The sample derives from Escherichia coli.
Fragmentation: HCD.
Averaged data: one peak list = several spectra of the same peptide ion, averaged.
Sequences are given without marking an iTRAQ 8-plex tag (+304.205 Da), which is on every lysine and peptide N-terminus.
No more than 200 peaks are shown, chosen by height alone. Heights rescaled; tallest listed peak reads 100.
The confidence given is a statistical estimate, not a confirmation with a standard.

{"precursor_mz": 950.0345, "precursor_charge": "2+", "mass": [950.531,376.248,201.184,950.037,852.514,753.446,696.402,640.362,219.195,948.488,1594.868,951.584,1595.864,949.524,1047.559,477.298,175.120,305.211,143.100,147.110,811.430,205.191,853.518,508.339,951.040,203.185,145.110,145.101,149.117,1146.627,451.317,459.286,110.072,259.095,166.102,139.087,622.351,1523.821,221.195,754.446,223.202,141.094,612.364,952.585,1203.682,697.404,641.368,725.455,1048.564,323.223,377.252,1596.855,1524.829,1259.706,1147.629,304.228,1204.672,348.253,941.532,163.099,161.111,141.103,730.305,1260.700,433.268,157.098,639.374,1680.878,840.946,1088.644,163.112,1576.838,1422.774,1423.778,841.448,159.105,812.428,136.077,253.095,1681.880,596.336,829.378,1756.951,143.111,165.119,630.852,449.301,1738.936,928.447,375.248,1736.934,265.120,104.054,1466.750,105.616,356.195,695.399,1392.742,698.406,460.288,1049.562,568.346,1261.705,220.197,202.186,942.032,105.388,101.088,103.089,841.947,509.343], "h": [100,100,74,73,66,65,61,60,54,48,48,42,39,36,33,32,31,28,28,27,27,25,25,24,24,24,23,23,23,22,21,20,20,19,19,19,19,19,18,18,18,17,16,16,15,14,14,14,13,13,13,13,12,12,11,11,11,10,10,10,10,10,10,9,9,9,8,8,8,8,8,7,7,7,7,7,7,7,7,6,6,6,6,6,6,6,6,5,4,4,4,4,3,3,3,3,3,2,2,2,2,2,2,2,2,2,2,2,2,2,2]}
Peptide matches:
1. ATYIVVHDGMGK [very high, 99%]
Chemical formula: C71[13C]14H139N21[15N]2O23S; Bond coverage: 10 of 11; Source protein: Uncharacterized Nudix hydrolase YfcD (yfcD, P65556); Location: 39-50; Organism: Escherichia coli; Order taken from the database: V6-H7
Assigned peaks: 104.054: M immonium, 110.072: H immonium, 136.077: Y immonium, 253.095: internal-HD, 265.120: internal-TY, 305.211: intact tag, 348.253: a1, 376.248: b1, 377.252: b1 iso1, 449.301: a2, 451.317: y1, 459.286: b2-H2O, 460.288: b2-H2O iso1, 477.298: b2, 508.339: y2, 509.343: y2 iso1, 612.364: a3, 622.351: b3-H2O, 630.852: b9 2+, 640.362: b3, 641.368: b3 iso1, 696.402: y4, 697.404: y4 iso1, 698.406: y4 iso2, 725.455: a4, 753.446: b4, 754.446: b4 iso1, 811.430: y5, 812.428: y5 iso1, 852.514: b5, 853.518: b5 iso1, 950.037: parent 2+, 950.531: parent 2+ iso1, 951.040: parent 2+ iso2, 1047.559: y7, 1048.564: y7 iso1, 1049.562: y7 iso2, 1088.644: b7, 1146.627: y8, 1147.629: y8 iso1, 1259.706: y9, 1260.700: y9 iso1, 1261.705: y9 iso2, 1422.774: y10, 1423.778: y10 iso1, 1523.821: y11, 1524.829: y11 iso1